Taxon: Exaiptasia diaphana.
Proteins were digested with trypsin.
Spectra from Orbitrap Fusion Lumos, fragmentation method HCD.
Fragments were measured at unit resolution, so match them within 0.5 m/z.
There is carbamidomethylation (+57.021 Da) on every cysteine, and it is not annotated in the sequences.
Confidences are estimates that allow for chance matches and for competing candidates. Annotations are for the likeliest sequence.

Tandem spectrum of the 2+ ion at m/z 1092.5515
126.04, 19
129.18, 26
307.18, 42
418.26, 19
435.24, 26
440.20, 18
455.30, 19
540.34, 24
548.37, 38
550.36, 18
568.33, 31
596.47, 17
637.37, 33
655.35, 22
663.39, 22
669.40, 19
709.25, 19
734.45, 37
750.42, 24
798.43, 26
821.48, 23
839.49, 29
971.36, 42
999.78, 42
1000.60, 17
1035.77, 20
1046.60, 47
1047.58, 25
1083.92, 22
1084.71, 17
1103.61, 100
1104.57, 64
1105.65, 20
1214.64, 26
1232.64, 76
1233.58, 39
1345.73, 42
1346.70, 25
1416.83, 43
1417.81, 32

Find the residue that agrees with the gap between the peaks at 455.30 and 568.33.
Peak-to-peak difference 113.03; matches leucine or isoleucine (L/I), residue mass 113.08.

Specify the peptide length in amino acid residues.
Length: 22 residues.

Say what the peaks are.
{"y2 +CK": 307.18, "y3 +Q": 435.24, "y4 +I": 548.37, "y5 +D": 663.39, "y6 +A": 734.45, "y9 +PSK": 1046.60, "y10 +G": 1103.61, "y11 +E": 1232.64, "y12 +I": 1345.73, "y13 +A": 1416.83, "y13++": 709.25, "y19++": 971.36, "y20++ +G": 999.78, "b6": 455.30, "b7 +L": 568.33, "b8 +S": 655.35, "b10 +LA": 839.49, "y1-H2O": 129.18, "y3-NH3": 418.26, "y11-H2O": 1214.64, "b7-H2O": 550.36, "b8-H2O": 637.37, "b9-H2O": 750.42, "b10-H2O": 821.48, "a7": 540.34, "parent-H2O++": 1083.92, "y9 iso1": 1047.58, "y10 iso1": 1104.57, "y11 iso1": 1233.58, "y12 iso1": 1346.70, "y13 iso1": 1417.81}

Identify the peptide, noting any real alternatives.
DAGPGGLSLAIEGPSKADIQCK
Probability correct: 99%

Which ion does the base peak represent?
At m/z 1103.61 the ion is y10, which denotes the last 10 residues (GPSKADIQCK), charge 1+.

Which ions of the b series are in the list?
b6, b7, b8 and b10.

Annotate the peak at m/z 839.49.
Assignment for m/z 839.49: b10, i.e. the first 10 residues (DAGPGGLSLA), charge 1+.

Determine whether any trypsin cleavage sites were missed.
1 (after K16).